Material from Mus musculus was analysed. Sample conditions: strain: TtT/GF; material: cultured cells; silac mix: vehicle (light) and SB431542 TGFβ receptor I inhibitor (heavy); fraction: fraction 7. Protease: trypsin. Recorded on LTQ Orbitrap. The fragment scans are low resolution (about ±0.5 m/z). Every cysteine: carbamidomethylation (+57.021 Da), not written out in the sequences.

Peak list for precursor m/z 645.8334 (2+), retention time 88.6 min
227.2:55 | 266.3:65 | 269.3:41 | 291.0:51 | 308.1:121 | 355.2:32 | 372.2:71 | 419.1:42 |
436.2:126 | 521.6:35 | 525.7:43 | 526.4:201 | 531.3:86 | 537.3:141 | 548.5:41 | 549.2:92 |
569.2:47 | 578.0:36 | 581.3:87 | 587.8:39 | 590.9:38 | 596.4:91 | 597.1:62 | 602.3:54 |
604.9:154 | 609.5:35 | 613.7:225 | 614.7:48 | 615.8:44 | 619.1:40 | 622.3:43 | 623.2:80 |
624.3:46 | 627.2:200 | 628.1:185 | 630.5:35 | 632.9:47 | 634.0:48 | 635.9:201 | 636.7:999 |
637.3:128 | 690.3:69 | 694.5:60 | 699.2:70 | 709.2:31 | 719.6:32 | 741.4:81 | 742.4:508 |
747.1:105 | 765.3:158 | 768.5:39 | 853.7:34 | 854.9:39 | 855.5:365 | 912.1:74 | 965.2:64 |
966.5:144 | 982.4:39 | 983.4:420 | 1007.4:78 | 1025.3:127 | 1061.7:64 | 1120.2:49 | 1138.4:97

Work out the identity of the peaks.
266.3 -> y(2) +LK[Label:13C(6)], 526.4 -> y(4) +FI, 742.4 -> y(6) +TD, 855.5 -> y(7) +L, 983.4 -> y(8) +Q, 308.1 -> b(2) +CM[Oxidation], 436.2 -> b(3) +Q, 549.2 -> b(4) +L, 765.3 -> b(6) +TD, 1025.3 -> b(8) +FI, 1138.4 -> b(9) +L, 966.5 -> y(8)-NH3, 419.1 -> b(3)-NH3, 531.3 -> b(4)-H2O, 747.1 -> b(6)-H2O, 1007.4 -> b(8)-H2O, 636.7 -> precursor-H2O 2+

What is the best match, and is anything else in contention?
  CM[Oxidation]QLTDFILK[Label:13C(6)] (prob. 99%)

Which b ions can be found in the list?
b2, b3, b4, b6, b8 and b9.

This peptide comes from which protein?
Large ribosomal subunit protein eL14 (Rpl14, Q9CR57), residues 54 to 63; number of other genes with the same peptide: 1.

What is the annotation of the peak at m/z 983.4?
The peak at m/z 983.4 is the ion y(8), which here means the last 8 residues (QLTDFILK), charge 1+.